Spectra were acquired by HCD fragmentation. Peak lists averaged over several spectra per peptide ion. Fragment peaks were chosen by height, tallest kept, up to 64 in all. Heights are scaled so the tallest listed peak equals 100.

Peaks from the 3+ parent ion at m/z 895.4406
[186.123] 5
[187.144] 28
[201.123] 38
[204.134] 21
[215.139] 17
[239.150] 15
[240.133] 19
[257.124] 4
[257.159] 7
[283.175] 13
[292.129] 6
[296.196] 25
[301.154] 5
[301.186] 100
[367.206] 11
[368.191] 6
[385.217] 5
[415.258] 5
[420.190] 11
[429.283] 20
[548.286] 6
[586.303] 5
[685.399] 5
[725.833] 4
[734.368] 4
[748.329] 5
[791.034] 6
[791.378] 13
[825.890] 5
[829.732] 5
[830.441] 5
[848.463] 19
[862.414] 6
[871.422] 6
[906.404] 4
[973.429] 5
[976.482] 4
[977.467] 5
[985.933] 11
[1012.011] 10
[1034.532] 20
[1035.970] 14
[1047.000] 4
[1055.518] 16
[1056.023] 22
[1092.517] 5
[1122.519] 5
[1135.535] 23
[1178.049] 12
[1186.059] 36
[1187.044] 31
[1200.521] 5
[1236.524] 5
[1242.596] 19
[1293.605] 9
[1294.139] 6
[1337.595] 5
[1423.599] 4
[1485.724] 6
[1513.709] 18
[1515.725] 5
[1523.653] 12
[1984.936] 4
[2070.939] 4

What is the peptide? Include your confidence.
VTITC(cam)SASSRVGYMHWYQQKPGK
Probability: 0.99
Other possibilities: none found

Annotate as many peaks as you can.
y2 204.134
y3 301.186
y4 429.283
y6 685.399
y7 848.463
y8 1034.532
y9(2+) 586.303
y16(2+) 976.482
y17(2+) 1012.011
y18(2+) 1055.518
y19(2+) 1135.535
y20(2+) 1186.059
y20(3+) 791.034
y21(2+) 1242.596
y22(3+) 862.414
b2 201.123
b4 415.258
b14 1513.709
b15(2+) 825.890
y2-H2O 186.123
y3-H2O 283.175
y18-NH3(2+) 1047.000
b3-H2O 296.196
a14 1485.724
TI-CO internal 187.144
TI internal 215.139
QQ internal 257.124
QK internal 257.159
YQ internal 292.129
QQK internal 385.217
YQQ internal 420.190
YQQK internal 548.286
y20(3+) isotope 791.378
y18(2+) isotope 1056.023